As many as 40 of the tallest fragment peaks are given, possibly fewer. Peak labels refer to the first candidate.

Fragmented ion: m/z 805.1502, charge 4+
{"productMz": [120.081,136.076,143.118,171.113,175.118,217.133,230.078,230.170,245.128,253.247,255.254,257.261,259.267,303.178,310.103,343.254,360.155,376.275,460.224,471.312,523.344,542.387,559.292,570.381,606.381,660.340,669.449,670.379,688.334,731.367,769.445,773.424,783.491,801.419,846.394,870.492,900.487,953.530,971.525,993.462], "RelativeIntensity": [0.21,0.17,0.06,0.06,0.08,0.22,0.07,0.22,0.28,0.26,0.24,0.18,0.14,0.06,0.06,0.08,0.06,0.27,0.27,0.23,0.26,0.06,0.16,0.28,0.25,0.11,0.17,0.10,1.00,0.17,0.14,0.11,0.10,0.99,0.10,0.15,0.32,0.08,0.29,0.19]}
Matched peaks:
* 376.275 = y1
* 523.344 = y2
* 670.379 = y3
* 460.224 = b2
* 559.292 = b3
* 688.334 = b4
* 801.419 = b5
* 900.487 = b6
* 971.525 = b7
* 606.381 = y3-CH4SO
* 769.445 = y4-CH4SO
* 870.492 = y5-CH4SO
* 660.340 = a4
* 773.424 = a5
* 143.118 = int VA-CO
* 171.113 = int VA
* 217.133 = int PF-CO
* 230.078 = int ND
* 245.128 = int PF
* 360.155 = int DPF
* 120.081 = immonium F
* 136.076 = immonium Y
* 230.170 = intact tag
Match: (+229.16)-DDVELVAVNDPFITTDYM(+15.99)TYM(+15.99)FK(+229.16)
Certainty: 90%
Alternatives: none found
PTMs: a TMT 6/10/11-plex tag on the N-terminus, oxidation on M18, oxidation on M21 and a TMT 6/10/11-plex tag on K23 | Molecular formula: C140[13C]8H223N27[15N]2O46S2 | Calculated mass: 3216.5653 Da | Precursor mass error: +2.0 ppm | Share of listed intensity explained: 70% | Bond coverage: 9 of 22 | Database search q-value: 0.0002

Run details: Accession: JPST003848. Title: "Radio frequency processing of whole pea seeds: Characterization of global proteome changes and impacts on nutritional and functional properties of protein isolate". Biological source: Lathyrus oleraceus subsp. oleraceus. Protein isolate from pea seeds, TMT labelling, fractionation into 8 fractions per plex, LC-MS/MS on Q Exactive. Experimental condition: material: seed protein isolate. Proteolysis: trypsin. Instrument used: Q Exactive.